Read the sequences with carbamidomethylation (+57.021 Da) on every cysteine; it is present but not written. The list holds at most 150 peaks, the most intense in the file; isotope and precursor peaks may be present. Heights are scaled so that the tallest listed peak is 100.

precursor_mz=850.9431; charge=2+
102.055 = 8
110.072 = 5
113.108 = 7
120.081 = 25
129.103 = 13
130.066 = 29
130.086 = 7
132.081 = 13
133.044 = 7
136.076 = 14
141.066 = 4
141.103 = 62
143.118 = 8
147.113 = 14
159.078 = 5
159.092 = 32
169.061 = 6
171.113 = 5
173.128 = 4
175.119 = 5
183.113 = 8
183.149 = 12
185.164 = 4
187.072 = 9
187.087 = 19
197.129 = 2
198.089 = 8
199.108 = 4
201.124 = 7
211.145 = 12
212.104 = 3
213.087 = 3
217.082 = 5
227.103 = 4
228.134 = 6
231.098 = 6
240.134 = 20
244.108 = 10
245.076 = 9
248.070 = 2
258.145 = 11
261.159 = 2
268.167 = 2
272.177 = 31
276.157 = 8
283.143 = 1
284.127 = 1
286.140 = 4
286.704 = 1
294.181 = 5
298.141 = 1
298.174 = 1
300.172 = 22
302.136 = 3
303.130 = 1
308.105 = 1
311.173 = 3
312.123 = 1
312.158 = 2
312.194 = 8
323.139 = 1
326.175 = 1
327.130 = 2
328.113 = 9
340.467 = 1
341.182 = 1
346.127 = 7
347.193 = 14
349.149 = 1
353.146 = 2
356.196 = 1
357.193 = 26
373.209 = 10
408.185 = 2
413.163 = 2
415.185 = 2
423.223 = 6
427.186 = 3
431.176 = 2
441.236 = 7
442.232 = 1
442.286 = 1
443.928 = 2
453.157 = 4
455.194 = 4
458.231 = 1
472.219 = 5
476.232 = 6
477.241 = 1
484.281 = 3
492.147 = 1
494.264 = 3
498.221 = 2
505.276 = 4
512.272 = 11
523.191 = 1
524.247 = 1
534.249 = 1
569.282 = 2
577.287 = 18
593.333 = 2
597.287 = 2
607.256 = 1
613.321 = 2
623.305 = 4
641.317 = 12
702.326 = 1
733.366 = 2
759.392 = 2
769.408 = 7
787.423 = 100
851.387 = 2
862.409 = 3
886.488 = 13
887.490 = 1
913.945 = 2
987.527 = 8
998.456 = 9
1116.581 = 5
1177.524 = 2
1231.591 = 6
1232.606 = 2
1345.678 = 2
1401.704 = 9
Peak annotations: 787.423 [y7] | 159.092 [W immonium] | 272.177 [a2] | 357.193 [b3] | 300.172 [b2] | 577.287 [y5] | 347.193 [y3] | 147.113 [y1] | 129.103 [y1-H2O] | 886.488 [y8] | 641.317 [int(PLTEAE)] | 512.272 [int(PLTEA)] | 258.145 [y2-H2O] | 328.113 [int(DET-H2O)] | 1401.704 [y13] | 276.157 [y2] | 312.194 [int(PLT)] | 102.055 [E immonium] | 987.527 [y9] | 769.408 [y7-H2O] | 130.086 [y1-NH3] | 346.127 [int(DET)] | 441.236 [int(PLTE)] | 1231.591 [y11] | 476.232 [y4] | 1116.581 [y10] | 472.219 [int(WGLD)] | 294.181 [int(PLT-H2O)] | 286.140 [int(GLD)] | 494.264 [y9++] | 302.136 [int(TEA)] | 415.185 [int(GLDE)] | 431.176 [int(TEAE)] | 458.231 [y4-H2O] | 284.127 [int(TEA-H2O)] | 298.174 [int(TVP)] | 887.490 [y8 M+1]
Hits:
- LWGLDETVPLTEAEK | 0.99
Modified residues: none | Formula: C77H121N17O26 | Share of listed intensity explained: 49% | Bond coverage: 12 of 14 | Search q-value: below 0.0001 | From protein: Uncharacterized protein (HMPREF9195_00219, A0AA87NRF9) | Order taken from the database: L1-W2, P9-L10

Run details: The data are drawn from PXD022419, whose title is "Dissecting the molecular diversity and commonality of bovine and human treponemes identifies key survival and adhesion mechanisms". Recorded for this sample: material: cell pellet. Proteolytic enzyme: trypsin. The experiment used Q Exactive as its mass spectrometer.